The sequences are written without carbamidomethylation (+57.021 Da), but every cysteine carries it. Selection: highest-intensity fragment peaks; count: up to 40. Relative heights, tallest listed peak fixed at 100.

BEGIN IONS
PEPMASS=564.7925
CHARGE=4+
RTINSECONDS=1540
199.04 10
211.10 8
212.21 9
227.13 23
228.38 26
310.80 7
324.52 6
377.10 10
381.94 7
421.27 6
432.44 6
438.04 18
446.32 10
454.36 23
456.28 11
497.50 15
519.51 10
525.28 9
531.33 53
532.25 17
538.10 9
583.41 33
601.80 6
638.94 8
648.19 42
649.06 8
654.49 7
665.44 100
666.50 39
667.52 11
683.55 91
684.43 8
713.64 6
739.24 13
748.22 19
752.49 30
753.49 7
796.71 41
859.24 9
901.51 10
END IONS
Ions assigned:
456.28,y(4)
752.49,y(7) +PAK
497.50,y(9)++ +LK
583.41,y(11)++ +GD
648.19,y(12)++ +E
683.55,y(13)++ +A
748.22,y(14)++ +E
796.71,y(15)++ +P
531.33,y(15)+++
454.36,b(4)
665.44,b(6) +PN
381.94,b(7)++ +P
446.32,b(8)++ +E
666.50,b(6) M+1
753.49,y(7) M+1
Proposed sequence: ARPEPNPEAEGDLKPAKHGSR 99%
Mods: none; Theoretical neutral mass: 2255.1407 Da; Cleavages seen: 9 of 20; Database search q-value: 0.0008; Measured neutral mass: 2255.141 Da; Order not fixed by the main ion series: A1-E4, P5-N6, G11-D12, L13-K14, P15-K17, H18-R21

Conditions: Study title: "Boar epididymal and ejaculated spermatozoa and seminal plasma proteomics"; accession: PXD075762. organism=Sus scrofa domesticus. Experimental condition: strain: Pietrain; material: ejaculated spermatozoa; health: mature fertile; fraction: gel band 16; extract: SDS extraction, SDS-PAGE in-gel tryptic digest. The proteins had been digested by trypsin. MS instrument: LTQ Orbitrap Velos | fragmentation: CID. Expect fragment mass errors of up to 0.5 m/z.